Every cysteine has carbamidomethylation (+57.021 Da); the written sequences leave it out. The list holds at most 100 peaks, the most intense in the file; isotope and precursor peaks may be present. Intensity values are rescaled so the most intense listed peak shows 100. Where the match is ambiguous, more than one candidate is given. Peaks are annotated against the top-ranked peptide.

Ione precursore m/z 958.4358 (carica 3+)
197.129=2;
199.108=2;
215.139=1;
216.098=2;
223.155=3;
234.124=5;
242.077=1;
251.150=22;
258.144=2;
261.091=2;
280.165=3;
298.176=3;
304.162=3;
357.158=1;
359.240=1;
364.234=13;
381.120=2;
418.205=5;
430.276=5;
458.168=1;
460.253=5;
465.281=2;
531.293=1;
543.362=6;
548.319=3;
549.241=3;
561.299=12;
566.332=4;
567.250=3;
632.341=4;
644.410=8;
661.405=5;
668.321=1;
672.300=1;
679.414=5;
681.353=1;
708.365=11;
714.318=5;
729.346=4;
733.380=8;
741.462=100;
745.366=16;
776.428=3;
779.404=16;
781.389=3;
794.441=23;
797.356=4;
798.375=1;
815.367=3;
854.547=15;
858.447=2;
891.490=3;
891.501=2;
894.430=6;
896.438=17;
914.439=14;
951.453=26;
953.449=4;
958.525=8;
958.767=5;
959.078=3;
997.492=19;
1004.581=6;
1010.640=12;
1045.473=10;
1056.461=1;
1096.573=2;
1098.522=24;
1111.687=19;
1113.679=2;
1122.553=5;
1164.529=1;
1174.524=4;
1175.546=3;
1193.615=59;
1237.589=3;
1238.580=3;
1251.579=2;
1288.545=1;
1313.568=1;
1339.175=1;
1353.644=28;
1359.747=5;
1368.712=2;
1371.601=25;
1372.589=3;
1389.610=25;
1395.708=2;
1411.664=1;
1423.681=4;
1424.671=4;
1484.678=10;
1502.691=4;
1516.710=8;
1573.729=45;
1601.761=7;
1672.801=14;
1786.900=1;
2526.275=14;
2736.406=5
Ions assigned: 745.37 y(6) | 858.45 y(7) +I | 1122.55 y(9) +TY | 1237.59 y(10) +D | 1423.68 y(11) +W | 1056.46 b(10) | 1313.57 b(12) +WA | 242.08 b(2)-H2O
Matches:
1) [+43.0058]-TDISSGHSIDWAHWDTYIPELACR [35%]
2) anything else [65%]
Measured neutral mass: 2872.286 Da

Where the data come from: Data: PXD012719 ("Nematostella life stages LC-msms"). The analysed material came from Nematostella vectensis. Proteins were subjected to digestion with trypsin. MS instrument: Q Exactive. Multiply charged fragments may be listed at their singly charged m/z, since the data were charge-deconvoluted.